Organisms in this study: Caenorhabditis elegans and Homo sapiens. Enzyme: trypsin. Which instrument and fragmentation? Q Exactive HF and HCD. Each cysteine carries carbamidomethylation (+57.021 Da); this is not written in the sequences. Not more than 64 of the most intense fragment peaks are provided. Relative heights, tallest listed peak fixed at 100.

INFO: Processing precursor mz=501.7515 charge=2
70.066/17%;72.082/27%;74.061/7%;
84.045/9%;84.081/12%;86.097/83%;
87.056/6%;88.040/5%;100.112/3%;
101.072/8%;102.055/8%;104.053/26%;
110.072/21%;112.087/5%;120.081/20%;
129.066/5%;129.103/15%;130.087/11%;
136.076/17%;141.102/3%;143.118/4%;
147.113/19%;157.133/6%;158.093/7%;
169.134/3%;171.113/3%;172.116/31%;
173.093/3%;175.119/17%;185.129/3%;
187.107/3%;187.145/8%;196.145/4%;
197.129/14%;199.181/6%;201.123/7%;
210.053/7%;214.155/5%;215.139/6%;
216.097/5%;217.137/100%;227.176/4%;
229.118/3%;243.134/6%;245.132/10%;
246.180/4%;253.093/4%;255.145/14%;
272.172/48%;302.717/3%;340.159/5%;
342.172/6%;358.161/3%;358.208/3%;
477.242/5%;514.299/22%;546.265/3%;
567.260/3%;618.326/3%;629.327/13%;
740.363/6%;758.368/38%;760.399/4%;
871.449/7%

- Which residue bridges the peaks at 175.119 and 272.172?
  The gap equals 97.053 and corresponds to proline (P), which has a residue mass of 97.053.

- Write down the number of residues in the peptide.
  The peptide has 8 residues.

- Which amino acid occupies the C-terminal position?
  The residue is arginine (R).

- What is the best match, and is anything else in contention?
  MIEDLEPR
Est. probability: 0.99

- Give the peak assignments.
  immonium P 70.066; immonium E-H2O 84.045; immonium L/I 86.097; immonium D 88.040; immonium E 102.055; immonium M 104.053; immonium R-NH3 112.087; y1-NH3+ 158.093; y1+ 175.119; int(DL-CO) 201.123; int(IE-CO) 215.139; a2+ 217.137; int(DL) 229.118; int(IE) 243.134; b2+ 245.132; y2-NH3+ 255.145; y2+ 272.172; int(IED) 358.161; y4+ 514.299; y5+ 629.327; y6-H2O+ 740.363; y6+ 758.368; y7+ 871.449

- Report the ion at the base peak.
  The ion a2+ gives the peak at m/z 217.137; it corresponds to the first 2 residues (MI), charge 1+, minus CO.

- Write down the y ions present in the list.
  y1, y2, y4, y5, y6 and y7.

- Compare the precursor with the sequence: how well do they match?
  The error is +3.3 ppm, given a calculated m/z of 501.7499.

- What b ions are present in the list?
  b2.